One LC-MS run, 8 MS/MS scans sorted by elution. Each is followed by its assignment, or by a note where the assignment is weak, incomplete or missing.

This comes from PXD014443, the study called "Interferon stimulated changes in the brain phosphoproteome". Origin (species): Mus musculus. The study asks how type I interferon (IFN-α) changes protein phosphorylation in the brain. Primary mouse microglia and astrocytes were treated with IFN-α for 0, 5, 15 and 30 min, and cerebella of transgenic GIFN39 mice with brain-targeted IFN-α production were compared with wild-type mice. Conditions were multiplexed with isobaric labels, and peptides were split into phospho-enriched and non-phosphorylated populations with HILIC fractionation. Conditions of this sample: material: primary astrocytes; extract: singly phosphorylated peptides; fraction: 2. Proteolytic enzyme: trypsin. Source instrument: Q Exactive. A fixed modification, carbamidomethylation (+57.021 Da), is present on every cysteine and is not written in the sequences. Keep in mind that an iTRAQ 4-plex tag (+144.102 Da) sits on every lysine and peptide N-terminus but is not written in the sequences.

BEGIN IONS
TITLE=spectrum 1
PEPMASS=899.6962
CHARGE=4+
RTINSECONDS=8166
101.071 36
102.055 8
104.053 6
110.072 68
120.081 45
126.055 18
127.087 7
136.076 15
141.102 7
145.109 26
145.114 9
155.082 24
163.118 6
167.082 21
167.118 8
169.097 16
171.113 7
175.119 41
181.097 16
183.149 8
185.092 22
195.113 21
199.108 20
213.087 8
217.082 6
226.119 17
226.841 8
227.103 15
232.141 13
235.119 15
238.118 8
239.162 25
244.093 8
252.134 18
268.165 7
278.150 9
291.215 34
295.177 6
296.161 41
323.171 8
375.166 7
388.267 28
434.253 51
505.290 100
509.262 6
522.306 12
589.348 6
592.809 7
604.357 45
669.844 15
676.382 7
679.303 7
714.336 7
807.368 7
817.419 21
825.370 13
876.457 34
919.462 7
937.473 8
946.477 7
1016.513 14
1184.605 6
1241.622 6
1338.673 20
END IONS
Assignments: 175.12 = y1, 522.31 = y4, 876.46 = y7, 434.25 = b3, 505.29 = b4, 604.36 = b5, 817.42 = b15++, 1016.51 = y9-H3PO4, 1184.61 = y11-H3PO4, 592.81 = y11-H3PO4++, 1241.62 = y12-H3PO4, 1338.67 = y13-H3PO4, 669.84 = y13-H3PO4++, 127.09 = internal-PG-CO, 141.10 = internal-PA-CO, 155.08 = internal-PG, 167.12 = internal-PP-CO, 169.10 = internal-PA, 171.11 = internal-AV, 181.10 = internal-PT-H2O, 195.11 = internal-PP, 199.11 = internal-PT, 226.12 = internal-QP, 227.10 = internal-PE, 235.12 = internal-HP, 244.09 = internal-EN, 252.13 = internal-PGP, 268.17 = internal-AVP, 278.15 = internal-PPT-H2O, 296.16 = internal-PPT, 323.17 = internal-QPP, 101.07 = Imm-Q, 102.06 = Imm-E, 110.07 = Imm-H, 120.08 = Imm-F, 145.11 = whole tag
Best candidate: AFAAVPTVHPPENSATQPPTPGPAAS(ph)PEQLSFR at M+2
Certainty: 0.65
Also possible: something unlisted 0.35
Measured neutral mass: 3594.756 Da (M+2 peak)

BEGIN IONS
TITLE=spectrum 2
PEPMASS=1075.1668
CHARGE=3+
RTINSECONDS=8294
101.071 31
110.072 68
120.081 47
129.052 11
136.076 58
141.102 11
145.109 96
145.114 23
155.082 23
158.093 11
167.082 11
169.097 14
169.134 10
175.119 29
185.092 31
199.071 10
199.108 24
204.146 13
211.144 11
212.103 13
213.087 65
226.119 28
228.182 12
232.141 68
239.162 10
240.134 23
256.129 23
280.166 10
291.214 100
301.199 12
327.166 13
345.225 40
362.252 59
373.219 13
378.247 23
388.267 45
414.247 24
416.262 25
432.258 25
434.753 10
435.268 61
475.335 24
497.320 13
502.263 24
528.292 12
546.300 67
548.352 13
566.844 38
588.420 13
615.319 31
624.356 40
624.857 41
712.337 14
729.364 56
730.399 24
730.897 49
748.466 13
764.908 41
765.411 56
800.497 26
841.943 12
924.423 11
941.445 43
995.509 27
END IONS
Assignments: 291.21 = y1, 378.25 = y2, 435.27 = y3, 548.35 = y4, 748.47 = y6, 566.84 = y9++, 624.36 = y10++, 730.40 = y12++, 232.14 = b1, 345.23 = b2, 432.26 = b3, 546.30 = b4, 764.91 = y13-H3PO4++, 414.25 = b3-H2O, 528.29 = b4-H2O, 615.32 = b5-H3PO4, 729.36 = b6-H3PO4, 941.45 = b8-H3PO4, 204.15 = a1, 256.13 = internal-GTP, 145.11 = whole tag, 624.86 = y10++ 13C, 730.90 = y12++ 13C, 765.41 = y13-H3PO4++ 13C
Best candidate: SLSNS(ph)NPDISGTPTS(ph)PDDEVRSIIGSK at M+2
Certainty: 0.70
Also possible: SLSNS(ph)NPDISGT(ph)PTSPDDEVRSIIGSK at M+2 0.10; SLSNS(ph)NPDIS(ph)GTPTSPDDEVRSIIGSK at M+2 0.10
Localization is not certain.
Taxon: Mus musculus
Measured neutral mass: 3222.479 Da (M+2 peak)

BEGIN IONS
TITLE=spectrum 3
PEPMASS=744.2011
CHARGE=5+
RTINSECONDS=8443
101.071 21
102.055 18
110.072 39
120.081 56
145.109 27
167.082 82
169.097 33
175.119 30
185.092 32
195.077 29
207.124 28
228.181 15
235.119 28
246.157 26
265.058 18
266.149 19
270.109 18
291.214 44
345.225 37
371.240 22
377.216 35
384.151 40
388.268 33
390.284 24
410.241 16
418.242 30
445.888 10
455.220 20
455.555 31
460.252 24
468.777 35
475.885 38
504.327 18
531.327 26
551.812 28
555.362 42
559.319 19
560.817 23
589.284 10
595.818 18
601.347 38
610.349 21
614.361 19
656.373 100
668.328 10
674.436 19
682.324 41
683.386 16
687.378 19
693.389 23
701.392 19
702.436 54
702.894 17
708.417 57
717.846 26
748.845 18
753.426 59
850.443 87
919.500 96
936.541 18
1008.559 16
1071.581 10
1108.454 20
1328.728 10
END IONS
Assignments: 175.12 = y1, 371.24 = y3, 559.32 = y5, 656.37 = y6, 753.43 = y7, 377.22 = y7++, 246.16 = b1, 345.23 = b2, 555.36 = b4, 702.44 = b5, 936.54 = b7, 468.78 = b7++, 560.82 = b9++, 610.35 = b10++, 919.50 = y9-H3PO4, 460.25 = y9-H3PO4++, 1328.73 = y13-H3PO4, 551.81 = b9-H2O++, 601.35 = b10-H2O++, 693.39 = b12-H2O++, 674.44 = a5, 167.08 = internal-PS-H2O, 169.10 = internal-PA, 185.09 = internal-PS, 207.12 = internal-PH-CO, 235.12 = internal-PH, 265.06 = internal-PS(ph), 410.24 = internal-PALQ, 687.38 = internal-PTESK, 101.07 = Imm-Q, 102.06 = Imm-E, 110.07 = Imm-H, 120.08 = Imm-F, 145.11 = whole tag
Best candidate: TVPLFPHPSVPSLSPTESKPALQPS(ph)PPTSPVR at M+1
Certainty: 0.90
Chemical formula: C161[13C]6H268N41[15N]2O50P
Matched intensity: 60%
Taxon: Mus musculus
Measured neutral mass: 3715.969 Da (M+1 peak)

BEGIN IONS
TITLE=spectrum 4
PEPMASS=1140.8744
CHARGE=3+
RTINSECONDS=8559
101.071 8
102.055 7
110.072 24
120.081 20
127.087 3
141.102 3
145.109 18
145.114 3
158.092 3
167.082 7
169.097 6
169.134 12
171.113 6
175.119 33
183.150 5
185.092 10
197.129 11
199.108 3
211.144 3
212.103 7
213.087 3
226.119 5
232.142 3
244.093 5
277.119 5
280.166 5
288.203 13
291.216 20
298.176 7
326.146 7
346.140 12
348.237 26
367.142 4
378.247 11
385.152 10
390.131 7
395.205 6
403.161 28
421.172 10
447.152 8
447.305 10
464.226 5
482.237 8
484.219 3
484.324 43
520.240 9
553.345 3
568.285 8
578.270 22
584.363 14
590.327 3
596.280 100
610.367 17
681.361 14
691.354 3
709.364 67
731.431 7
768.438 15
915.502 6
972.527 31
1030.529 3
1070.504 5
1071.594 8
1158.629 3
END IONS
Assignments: 175.12 = y1, 288.20 = y2, 484.32 = y4, 1070.50 = y10, 232.14 = b1, 395.21 = b2, 482.24 = b3, 596.28 = b4, 709.36 = b5, 158.09 = y1-NH3, 553.35 = y5-H3PO4, 610.37 = y6-H3PO4, 768.44 = y8-H3PO4, 915.50 = y9-H3PO4, 972.53 = y10-H3PO4, 1071.59 = y11-H3PO4, 1158.63 = y12-H3PO4, 464.23 = b3-H2O, 578.27 = b4-H2O, 691.35 = b5-H2O, 568.29 = a4, 169.13 = internal-PV-CO, 183.15 = internal-IP-CO, 197.13 = internal-PV, 211.14 = internal-IP, 212.10 = internal-PN, 244.09 = internal-NE, 280.17 = internal-PVT-H2O, 298.18 = internal-PVT, 326.15 = internal-PNN, 101.07 = Imm-Q, 102.06 = Imm-E, 120.08 = Imm-F, 145.11 = whole tag
Best candidate: SYSNIPVTSLQGM(ox)NEGPNNSVGFSAGS(ph)PVLR at M+1
Certainty: 0.75
Also possible: SYSNIPVTSLQGM(ox)N(deam)EGPNNSVGFSAGS(ph)PVLR 0.10; something unlisted 0.15
Either deamidation, or the instrument picked a heavier isotope.
Taxon: Mus musculus
Measured neutral mass: 3419.601 Da (M+1 peak)

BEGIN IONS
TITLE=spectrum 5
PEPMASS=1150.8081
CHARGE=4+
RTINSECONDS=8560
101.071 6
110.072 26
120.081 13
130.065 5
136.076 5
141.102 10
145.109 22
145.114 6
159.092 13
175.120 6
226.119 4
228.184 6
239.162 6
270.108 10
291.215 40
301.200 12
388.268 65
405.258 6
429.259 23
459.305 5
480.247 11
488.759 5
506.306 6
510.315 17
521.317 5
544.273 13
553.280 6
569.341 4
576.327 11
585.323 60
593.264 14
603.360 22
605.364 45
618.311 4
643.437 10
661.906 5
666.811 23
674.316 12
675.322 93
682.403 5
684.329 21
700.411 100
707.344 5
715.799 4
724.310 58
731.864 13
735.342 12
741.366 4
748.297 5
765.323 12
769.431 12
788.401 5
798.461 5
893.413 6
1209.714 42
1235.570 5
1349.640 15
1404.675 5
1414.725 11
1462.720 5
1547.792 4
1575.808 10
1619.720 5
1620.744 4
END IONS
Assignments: 291.22 = y1, 405.26 = y2, 506.31 = y3, 603.36 = y4, 700.41 = y5, 593.26 = b9++, 724.31 = b11++, 682.40 = y5-H2O, 769.43 = y6-H3PO4, 521.32 = y7-H3PO4++, 1209.71 = y9-H3PO4, 605.36 = y9-H3PO4++, 661.91 = y10-H3PO4++, 798.46 = y12-H3PO4++, 1414.73 = y26-H3PO4++, 585.32 = b5-H3PO4, 480.25 = b8-H3PO4++, 544.27 = b9-H3PO4++, 1349.64 = b11-H3PO4, 675.32 = b11-H3PO4++, 715.80 = b11-NH3++, 1462.72 = b12-H3PO4, 731.86 = b12-H3PO4++, 1575.81 = b13-H3PO4, 788.40 = b13-H3PO4++, 1404.68 = b27-H3PO4++, 226.12 = internal-GPA, 270.11 = internal-PGD, 765.32 = internal-PYNQFD, 101.07 = Imm-Q, 110.07 = Imm-H, 120.08 = Imm-F, 136.08 = Imm-Y, 159.09 = Imm-W, 145.11 = whole tag
Best candidate: TRGGS(ph)PYNQFDIIPGDTLGGHTGPAGDSWLPAKS(ph)PPTNK at M+1
Certainty: 0.80
Also possible: T(ph)RGGSPYNQFDIIPGDTLGGHTGPAGDSWLPAKS(ph)PPTNK at M+1 0.10
Localization is not certain.
Taxon: Mus musculus
Measured neutral mass: 4599.203 Da (M+1 peak)

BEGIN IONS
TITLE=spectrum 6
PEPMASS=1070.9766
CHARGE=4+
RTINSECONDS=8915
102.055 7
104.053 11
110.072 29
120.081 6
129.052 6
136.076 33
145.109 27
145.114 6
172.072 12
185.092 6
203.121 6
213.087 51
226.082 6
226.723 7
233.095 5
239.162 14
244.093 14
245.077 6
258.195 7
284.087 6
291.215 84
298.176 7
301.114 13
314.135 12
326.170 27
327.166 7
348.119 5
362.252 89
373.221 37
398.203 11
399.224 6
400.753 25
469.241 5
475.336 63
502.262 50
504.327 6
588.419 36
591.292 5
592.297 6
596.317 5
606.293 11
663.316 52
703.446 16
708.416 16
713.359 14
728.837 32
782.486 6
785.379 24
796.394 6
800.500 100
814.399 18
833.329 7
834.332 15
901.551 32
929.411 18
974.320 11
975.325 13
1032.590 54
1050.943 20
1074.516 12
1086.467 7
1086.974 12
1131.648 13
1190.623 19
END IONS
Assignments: 291.22 = y1, 362.25 = y2, 475.34 = y3, 588.42 = y4, 703.45 = y5, 800.50 = y6, 400.75 = y6++, 901.55 = y7, 258.20 = b1, 373.22 = b2, 502.26 = b3, 713.36 = b5, 814.40 = b6, 1074.52 = b8, 606.29 = b9++, 663.32 = b10++, 728.84 = b11++, 785.38 = b12++, 1050.94 = b17++, 1086.47 = b18++, 782.49 = y6-H2O, 796.39 = b6-H2O, 172.07 = internal-GN, 185.09 = internal-PD-CO, 213.09 = internal-PD, 226.08 = internal-NE-H2O, 244.09 = internal-NE, 245.08 = internal-DE, 301.11 = internal-EGN, 314.14 = internal-TPD, 326.17 = internal-PDI, 102.06 = Imm-E, 104.05 = Imm-M, 110.07 = Imm-H, 136.08 = Imm-Y, 145.11 = whole tag, 1086.97 = b18++ 13C
Best candidate: IDEPNTPYHNMIGDDEDAY(ph)SDSEGNEVM(ox)TPDILAK at M+1
Certainty: 0.35
Also possible: IDEPNTPYHNMIGDDEDAYSDS(ph)EGNEVM(ox)TPDILAK at M+1 0.30; IDEPNTPYHNMIGDDEDAYS(ph)DSEGNEVM(ox)TPDILAK at M+1 0.25; something unlisted 0.10
Localization is not certain.
Measured neutral mass: 4279.877 Da (M+1 peak)

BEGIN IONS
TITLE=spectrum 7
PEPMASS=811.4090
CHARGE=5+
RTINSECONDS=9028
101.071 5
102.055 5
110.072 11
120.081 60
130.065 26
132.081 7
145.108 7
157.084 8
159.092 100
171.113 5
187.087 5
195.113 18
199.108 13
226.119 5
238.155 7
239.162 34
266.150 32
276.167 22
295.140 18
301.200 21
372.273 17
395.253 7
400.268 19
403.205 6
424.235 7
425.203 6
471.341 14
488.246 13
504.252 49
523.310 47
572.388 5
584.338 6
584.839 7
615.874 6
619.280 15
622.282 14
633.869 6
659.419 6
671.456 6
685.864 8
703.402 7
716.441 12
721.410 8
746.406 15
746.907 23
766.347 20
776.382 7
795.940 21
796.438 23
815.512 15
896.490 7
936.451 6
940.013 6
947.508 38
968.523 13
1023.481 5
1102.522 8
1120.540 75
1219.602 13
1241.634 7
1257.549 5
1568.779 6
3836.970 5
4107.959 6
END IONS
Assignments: 403.21 = y3, 504.25 = y4, 619.28 = y5, 766.35 = y6, 936.45 = y8, 1023.48 = y9, 1120.54 = y10, 1219.60 = y11, 746.41 = y12++, 795.94 = y13++, 395.25 = b2, 523.31 = b3, 721.41 = b5, 947.51 = b7, 1102.52 = y10-H2O, 703.40 = b5-H2O, 1241.63 = b10-H3PO4, 1568.78 = b13-H3PO4, 171.11 = internal-GL, 195.11 = internal-PP, 199.11 = internal-PT, 226.12 = internal-QP, 266.15 = internal-PPA, 372.27 = internal-VK, 425.20 = internal-PTPE, 471.34 = internal-VKV, 572.39 = internal-SIVK, 101.07 = Imm-Q, 102.06 = Imm-E, 110.07 = Imm-H, 120.08 = Imm-F, 159.09 = Imm-W, 145.11 = whole tag, 746.91 = y12++ 13C, 796.44 = y13++ 13C
Best candidate: HLQPTPEPQS(ph)PTEPPAWGSSIVKVPSGLFDTNNR at M+1
Certainty: 0.80
Also possible: HLQPTPEPQSPT(ph)EPPAWGSSIVKVPSGLFDTNNR at M+1 0.05
Localization is not certain.
Taxon: Mus musculus
Measured neutral mass: 4052.009 Da (M+1 peak)

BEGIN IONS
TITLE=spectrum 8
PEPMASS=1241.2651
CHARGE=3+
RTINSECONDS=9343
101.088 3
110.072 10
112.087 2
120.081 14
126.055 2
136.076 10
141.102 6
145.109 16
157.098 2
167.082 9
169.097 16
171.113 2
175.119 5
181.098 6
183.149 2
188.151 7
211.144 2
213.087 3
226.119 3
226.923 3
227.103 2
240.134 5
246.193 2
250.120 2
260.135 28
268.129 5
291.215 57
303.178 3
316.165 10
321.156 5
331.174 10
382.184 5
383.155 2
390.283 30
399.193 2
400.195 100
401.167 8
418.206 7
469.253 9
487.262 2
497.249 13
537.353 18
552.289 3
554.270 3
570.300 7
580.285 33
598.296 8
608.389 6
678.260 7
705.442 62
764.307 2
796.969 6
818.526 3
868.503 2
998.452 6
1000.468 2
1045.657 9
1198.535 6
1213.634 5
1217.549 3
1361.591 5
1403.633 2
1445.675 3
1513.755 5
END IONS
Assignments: 291.22 = y1, 390.28 = y2, 537.35 = y3, 608.39 = y4, 705.44 = y5, 818.53 = y6, 1045.66 = y8, 796.97 = y12++, 1213.63 = y21++, 1513.76 = y27++, 260.14 = b1, 331.17 = b2, 418.21 = b3, 400.20 = b3-H2O, 497.25 = b4-H2O, 598.30 = b5-H3PO4, 678.26 = b5-H2O, 998.45 = b9-H3PO4, 1198.54 = b11-H3PO4, 1361.59 = b12-H3PO4, 1403.63 = b26-H3PO4++, 303.18 = a2, 141.10 = internal-PA-CO, 169.10 = internal-PA, 183.15 = internal-IP-CO, 211.14 = internal-IP, 316.17 = internal-PAF, 401.17 = internal-PSTD, 112.09 = Imm-R-NH3, 120.08 = Imm-F, 136.08 = Imm-Y, 145.11 = whole tag
Best candidate: DASPT(ph)PSTDAEYPAN(deam)GSGADRIYDLNIPAFVK
Certainty: 0.75
Also possible: DAS(ph)PTPSTDAEYPANGSGADRIYDLNIPAFVK at M+1 0.10; something unlisted 0.15
Taxon: Mus musculus
Measured neutral mass: 3720.773 Da